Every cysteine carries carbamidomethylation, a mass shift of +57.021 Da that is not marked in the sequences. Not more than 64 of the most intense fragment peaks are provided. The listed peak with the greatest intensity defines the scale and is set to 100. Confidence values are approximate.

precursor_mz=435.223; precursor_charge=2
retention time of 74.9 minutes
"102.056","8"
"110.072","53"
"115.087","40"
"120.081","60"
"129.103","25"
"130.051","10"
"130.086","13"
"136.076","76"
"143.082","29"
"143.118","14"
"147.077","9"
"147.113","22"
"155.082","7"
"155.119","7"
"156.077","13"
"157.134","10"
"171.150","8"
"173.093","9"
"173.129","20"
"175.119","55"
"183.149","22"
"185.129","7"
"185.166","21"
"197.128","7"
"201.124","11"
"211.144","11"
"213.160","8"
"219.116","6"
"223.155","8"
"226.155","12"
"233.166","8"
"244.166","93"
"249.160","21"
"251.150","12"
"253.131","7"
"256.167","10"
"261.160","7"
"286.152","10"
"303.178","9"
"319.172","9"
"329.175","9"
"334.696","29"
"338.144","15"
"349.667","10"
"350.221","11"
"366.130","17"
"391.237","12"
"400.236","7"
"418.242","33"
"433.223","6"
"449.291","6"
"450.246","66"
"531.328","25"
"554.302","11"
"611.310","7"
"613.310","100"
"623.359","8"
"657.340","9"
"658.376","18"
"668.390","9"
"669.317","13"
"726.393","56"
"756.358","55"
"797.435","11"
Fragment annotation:
- y1, 147.113
- y2, 244.166
- y3, 391.237
- y4, 554.302
- y6, 756.358
- b2, 201.124
- y1-H2O, 129.103
- y1-NH3, 130.086
- y2-H2O, 226.155
- a2, 173.129
- internal-SDY, 366.130
- F immonium, 120.081
- Y immonium, 136.076
Match: ISDYFPK
Confidence: leaning
Next best: LSDYFPK, doubtful
Leucine and isoleucine cannot be told apart here.

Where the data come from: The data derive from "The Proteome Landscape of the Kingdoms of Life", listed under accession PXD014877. The proteins had been digested by trypsin. The peptide ions were fragmented by HCD; the mass spectrometer was Q Exactive.